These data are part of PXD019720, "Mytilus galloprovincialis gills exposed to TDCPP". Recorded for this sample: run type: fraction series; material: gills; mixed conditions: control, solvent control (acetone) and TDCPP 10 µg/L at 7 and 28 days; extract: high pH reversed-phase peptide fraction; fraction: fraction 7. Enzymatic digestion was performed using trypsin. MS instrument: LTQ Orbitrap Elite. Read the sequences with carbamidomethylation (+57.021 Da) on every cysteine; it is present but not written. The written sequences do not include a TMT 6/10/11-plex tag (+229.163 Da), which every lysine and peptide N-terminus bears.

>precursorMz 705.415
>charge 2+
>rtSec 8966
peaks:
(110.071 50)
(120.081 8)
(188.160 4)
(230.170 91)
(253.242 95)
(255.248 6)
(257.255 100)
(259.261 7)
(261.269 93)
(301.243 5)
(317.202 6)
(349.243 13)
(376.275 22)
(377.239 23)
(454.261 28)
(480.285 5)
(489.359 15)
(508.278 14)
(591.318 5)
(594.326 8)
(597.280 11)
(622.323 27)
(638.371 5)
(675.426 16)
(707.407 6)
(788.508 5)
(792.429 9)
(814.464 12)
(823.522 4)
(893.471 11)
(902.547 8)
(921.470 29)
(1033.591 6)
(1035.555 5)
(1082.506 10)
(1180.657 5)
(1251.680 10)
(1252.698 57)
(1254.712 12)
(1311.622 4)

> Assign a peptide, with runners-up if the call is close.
{"FMNLGEIK": 0.99}

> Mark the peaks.
230.170  cleaved tag
921.470  b6+
622.323  b3+
377.239  b1+
376.275  y1+
675.426  y4+
489.359  y2+
508.278  b2+
349.243  a1+
893.471  a6+
792.429  b5+
594.326  a3+
902.547  y6+
120.081  imm. F
1033.591  y7+
480.285  a2+
788.508  y5+